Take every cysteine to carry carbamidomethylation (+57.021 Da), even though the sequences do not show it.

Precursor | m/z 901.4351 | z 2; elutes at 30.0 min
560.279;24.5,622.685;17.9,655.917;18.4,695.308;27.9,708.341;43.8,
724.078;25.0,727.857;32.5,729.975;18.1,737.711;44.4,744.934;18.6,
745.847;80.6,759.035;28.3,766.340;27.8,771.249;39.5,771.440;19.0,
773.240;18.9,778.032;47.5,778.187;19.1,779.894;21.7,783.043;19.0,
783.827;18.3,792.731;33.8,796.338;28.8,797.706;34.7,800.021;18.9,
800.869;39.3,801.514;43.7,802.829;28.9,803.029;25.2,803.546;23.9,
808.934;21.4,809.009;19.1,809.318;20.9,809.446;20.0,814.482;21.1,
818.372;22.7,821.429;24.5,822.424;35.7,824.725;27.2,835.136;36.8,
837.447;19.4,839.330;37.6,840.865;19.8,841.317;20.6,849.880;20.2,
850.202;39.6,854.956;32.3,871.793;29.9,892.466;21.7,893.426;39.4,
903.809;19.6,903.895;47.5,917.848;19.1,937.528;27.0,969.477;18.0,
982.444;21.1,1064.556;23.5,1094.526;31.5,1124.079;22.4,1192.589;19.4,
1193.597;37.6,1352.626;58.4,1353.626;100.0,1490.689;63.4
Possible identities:
  ALQHCEELIQQYNR, very likely
Mods: only the fixed ones
Elemental formula: C76H120N24O25S
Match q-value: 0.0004
Source protein: Wings apart-like protein homolog (WAPL, Q7Z5K2)
Position in protein: 887-900
Species: Homo sapiens
Peak assignments: y5+ (708.341); y12-NH3++ (800.869); y6+ (821.429); b9+ (1094.526); y9+ (1192.589); y10+ (1352.626)

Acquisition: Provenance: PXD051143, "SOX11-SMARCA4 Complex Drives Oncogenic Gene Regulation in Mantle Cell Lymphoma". The sample was obtained from Homo sapiens. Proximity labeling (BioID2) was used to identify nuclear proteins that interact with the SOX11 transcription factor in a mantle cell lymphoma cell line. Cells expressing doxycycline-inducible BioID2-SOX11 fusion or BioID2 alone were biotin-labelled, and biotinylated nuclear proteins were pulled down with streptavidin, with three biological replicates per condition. Proteins were proteolysed with trypsin. Fragmentation by HCD; spectra measured on Orbitrap Fusion Lumos.